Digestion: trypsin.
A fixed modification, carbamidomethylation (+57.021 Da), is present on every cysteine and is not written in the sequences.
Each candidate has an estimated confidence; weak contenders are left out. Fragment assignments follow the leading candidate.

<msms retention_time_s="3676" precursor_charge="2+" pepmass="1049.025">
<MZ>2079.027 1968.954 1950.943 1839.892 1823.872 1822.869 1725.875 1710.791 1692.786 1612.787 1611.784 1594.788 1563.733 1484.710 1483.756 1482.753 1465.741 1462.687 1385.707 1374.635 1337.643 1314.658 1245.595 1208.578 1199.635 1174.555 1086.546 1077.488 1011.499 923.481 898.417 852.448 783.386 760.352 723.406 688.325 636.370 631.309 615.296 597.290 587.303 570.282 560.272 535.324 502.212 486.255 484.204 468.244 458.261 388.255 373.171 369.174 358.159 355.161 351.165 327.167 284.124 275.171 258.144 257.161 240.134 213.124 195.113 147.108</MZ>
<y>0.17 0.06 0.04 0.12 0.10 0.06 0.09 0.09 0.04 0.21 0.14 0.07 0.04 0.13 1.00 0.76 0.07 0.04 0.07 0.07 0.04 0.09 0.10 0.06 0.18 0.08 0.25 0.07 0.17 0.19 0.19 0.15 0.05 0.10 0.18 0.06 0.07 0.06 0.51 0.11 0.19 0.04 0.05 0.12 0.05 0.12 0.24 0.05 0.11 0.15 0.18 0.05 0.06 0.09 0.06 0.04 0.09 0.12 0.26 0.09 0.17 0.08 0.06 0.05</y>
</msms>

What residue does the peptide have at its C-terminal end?
K (lysine).

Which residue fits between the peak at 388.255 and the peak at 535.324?
Subtraction gives 147.069, which matches the residue mass of phenylalanine (F) (147.068).

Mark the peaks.
b2-H2O = 240.134, y2-H2O = 257.161, b2 = 258.144, y2 = 275.171, PAD internal = 284.124, b3-H2O = 355.161, EDI internal = 358.159, b3 = 373.171, y3 = 388.255, a4 = 458.261, b4-H2O = 468.244, b4 = 486.255, y4 = 535.324, PADIY internal = 560.272, a5 = 587.303, b5-H2O = 597.290, b5 = 615.296, PADIYA internal = 631.309, y5 = 636.370, y6 = 723.406, b7 = 783.386, y7 = 852.448, b8 = 898.417, y8 = 923.481, b9 = 1011.499, y9 = 1086.546, b10 = 1174.555, y10 = 1199.635, b11 = 1245.595, y11 = 1314.658, b12 = 1374.635, y12 = 1385.707, y13 = 1482.753, y13 M+1 = 1483.756, y14 = 1611.784, y14 M+1 = 1612.787, b16 = 1822.869, b16 M+1 = 1823.872, y16 = 1839.892, b17 = 1950.943, y17 = 1968.954

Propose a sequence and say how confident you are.
KEDIEPADIYAESTFLQK (99%)

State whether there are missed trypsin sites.
The missed-cleavage count is 1, with no cut after K1.

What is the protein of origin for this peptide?
Amidohydrolase-related domain-containing protein (SMACR_09539, A0A8S9A0V4), residues 755 to 772.

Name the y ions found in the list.
y2, y3, y4, y5, y6, y7, y8, y9, y10, y11, y12, y13, y14, y16 and y17.

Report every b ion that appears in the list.
b2, b3, b4, b5, b7, b8, b9, b10, b11, b12, b16 and b17.